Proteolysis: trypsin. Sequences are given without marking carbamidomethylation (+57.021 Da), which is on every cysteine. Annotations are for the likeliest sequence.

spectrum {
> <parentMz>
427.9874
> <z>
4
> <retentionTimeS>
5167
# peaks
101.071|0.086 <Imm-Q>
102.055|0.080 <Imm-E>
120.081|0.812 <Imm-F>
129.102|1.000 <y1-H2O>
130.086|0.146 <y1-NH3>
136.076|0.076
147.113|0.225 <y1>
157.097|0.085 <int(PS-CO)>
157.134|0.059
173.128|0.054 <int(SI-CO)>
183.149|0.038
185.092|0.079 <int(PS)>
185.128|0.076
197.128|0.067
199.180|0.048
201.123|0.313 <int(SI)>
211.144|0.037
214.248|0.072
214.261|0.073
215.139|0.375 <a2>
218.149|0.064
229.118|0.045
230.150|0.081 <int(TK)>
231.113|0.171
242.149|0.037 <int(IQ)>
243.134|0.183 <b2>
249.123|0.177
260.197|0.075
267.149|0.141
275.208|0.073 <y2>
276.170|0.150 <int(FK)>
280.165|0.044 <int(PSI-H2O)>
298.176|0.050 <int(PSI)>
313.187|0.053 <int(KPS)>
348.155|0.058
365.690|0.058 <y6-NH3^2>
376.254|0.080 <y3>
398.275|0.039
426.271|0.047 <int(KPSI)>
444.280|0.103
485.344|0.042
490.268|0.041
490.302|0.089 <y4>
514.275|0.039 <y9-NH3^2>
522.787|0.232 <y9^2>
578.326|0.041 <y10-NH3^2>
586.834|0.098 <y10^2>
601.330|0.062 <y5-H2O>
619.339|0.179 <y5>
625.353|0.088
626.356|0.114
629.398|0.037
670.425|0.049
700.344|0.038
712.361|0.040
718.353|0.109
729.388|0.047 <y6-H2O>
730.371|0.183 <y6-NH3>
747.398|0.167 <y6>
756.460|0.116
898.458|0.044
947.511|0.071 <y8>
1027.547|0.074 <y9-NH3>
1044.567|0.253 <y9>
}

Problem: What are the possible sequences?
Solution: IEFFKPSIQENTKK
Estimated confidence: 99%

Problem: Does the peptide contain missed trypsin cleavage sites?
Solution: 1 left uncut: after K13.

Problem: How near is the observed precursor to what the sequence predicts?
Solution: m/z calculated: 427.9872. Resulting error: +0.5 ppm.

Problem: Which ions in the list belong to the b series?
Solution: b2.

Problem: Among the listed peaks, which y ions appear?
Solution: y1, y2, y3, y4, y5, y6, y8, y9 and y10.